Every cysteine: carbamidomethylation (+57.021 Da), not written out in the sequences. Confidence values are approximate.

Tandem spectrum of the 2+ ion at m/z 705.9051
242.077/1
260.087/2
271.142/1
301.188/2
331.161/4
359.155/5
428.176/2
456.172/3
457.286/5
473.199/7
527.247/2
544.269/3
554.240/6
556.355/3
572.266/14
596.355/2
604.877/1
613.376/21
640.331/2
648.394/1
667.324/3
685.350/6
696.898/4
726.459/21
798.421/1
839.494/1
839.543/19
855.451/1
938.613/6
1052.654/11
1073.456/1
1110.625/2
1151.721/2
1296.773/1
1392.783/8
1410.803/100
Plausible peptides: {"DSGVNVIIGVRPGK": "very strong"}
Theoretical neutral mass: 1409.7991 Da
Precursor error: -2.4 ppm
Protein match: Ketol-acid reductoisomerase (NADP(+)) (ilvC, B2URB8)
Location: 37-50
Precursor neutral mass: 1409.796 Da
Explained peaks:
- y3, 301.19
- y4, 457.29
- y5, 556.36
- y6, 613.38
- y7, 726.46
- y8, 839.54
- y9, 938.61
- y10, 1052.65
- y11, 1151.72
- y12^2+, 604.88
- y13^2+, 648.39
- b3, 260.09
- b4, 359.16
- b5, 473.20
- b6, 572.27
- b7, 685.35
- b9, 855.45
- b11, 1110.63
- y6-NH3, 596.36
- b3-H2O, 242.08
- b5-NH3, 456.17
- a4, 331.16
- a6, 544.27
- precursor-H2O^2+, 696.90
- precursor, 1410.80

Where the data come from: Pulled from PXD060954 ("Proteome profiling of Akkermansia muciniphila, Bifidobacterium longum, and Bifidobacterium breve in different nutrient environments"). Organism of origin: Akkermansia muciniphila ATCC BAA-835. Sample conditions: strain: ATCC BAA-835; treatment: monoculture; medium: BHI base medium; material: cell pellet; time: 24 h. The peptides result from digestion with trypsin. Instrument = timsTOF Pro.